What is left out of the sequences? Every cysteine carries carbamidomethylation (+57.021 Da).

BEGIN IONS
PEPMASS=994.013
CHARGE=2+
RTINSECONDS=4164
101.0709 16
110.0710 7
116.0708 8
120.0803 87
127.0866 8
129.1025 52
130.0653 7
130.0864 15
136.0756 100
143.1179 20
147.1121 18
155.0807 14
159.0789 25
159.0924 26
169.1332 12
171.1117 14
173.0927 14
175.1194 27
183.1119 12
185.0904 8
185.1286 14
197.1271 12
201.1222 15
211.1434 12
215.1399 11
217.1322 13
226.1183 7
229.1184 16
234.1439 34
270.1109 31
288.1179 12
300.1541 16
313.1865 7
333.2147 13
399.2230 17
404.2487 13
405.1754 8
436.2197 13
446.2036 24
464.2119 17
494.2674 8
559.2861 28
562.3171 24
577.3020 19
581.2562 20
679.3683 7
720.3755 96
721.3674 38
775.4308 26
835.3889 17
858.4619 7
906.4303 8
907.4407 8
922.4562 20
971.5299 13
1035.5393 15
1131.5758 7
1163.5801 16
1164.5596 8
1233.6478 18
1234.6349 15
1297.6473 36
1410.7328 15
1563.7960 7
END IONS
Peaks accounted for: 147.1121 (y(1)); 234.1439 (y(2)); 333.2147 (y(3)); 404.2487 (y(4)); 562.3171 (y(6)); 775.4308 (y(9)); 922.4562 (y(10)); 1035.5393 (y(11)); 1297.6473 (y(13)); 1410.7328 (y(14)); 159.0789 (b(2)); 464.2119 (b(5)); 577.3020 (b(6)); 129.1025 (y(1)-H2O); 130.0864 (y(1)-NH3); 858.4619 (y(10)-CH4SO); 1233.6478 (y(13)-CH4SO); 446.2036 (b(5)-H2O); 559.2861 (b(6)-H2O); 436.2197 (a(5)); 120.0803 (imm(F))
Matches:
1) TGTGFLIDFLM[+15.9949]GGVSAAVSK (0.99)
PTMs: oxidation on M11 | Molecular formula: C89H143N21O28S | Theoretical neutral mass: 1986.0132 Da | Share of listed intensity explained: 41% | Protein: ADP,ATP carrier protein 3, mitochondrial (AAC3, O49447) | Taxon: Arabidopsis thaliana | Residues whose order the peaks leave open: T1-G2, T3-F5, D8-F9, G12-V14, S15-A16

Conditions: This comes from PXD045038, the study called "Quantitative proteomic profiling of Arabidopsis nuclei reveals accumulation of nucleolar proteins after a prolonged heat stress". Source species: Arabidopsis thaliana. Recorded for this sample: strain: Col-0; material: seedling nuclei; time: 15-day-old seedlings; medium: MS medium with 1% sucrose; extract: nuclear protein extract. The protease used was trypsin. Measurements were performed with Q Exactive Plus as the instrument.